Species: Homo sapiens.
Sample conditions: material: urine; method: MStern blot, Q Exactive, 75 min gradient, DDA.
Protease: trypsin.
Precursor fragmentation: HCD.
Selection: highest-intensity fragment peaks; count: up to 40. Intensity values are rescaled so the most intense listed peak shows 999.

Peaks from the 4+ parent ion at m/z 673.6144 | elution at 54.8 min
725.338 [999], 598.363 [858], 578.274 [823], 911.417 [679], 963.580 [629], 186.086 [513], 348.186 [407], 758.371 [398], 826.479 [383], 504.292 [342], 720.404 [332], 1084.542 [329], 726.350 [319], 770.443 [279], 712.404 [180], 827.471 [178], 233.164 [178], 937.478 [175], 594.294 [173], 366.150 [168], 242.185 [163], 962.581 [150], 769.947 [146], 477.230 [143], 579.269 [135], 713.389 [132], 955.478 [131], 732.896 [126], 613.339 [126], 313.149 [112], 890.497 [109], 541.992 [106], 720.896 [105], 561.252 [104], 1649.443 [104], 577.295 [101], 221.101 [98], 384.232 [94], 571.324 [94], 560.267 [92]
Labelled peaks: 348.186 -> y3+, 477.230 -> y4+, 578.274 -> y5+, 725.338 -> y6+, 911.417 -> y7+, 186.086 -> b2+, 613.339 -> b5+, 712.404 -> b6+, 720.404 -> b12++, 769.947 -> b13++, 826.479 -> b14++, 890.497 -> b15++, 560.267 -> y5-H2O+, 561.252 -> y5-NH3+, 242.185 -> internal-IK, 770.443 -> b13++ iso1
Possible identities: {"ANIKWVKENKEVVLQWFTENSK via the M+1 peak": 0.90}
Modified residues: none | Share of listed intensity explained: 51% | From protein: Aminopeptidase N (ANPEP, P15144) | Protein positions: 946-967 | Protein's organism: Homo sapiens | Order not fixed by the main ion series: A1-N2, I3-W5, K7-V12, N20-K22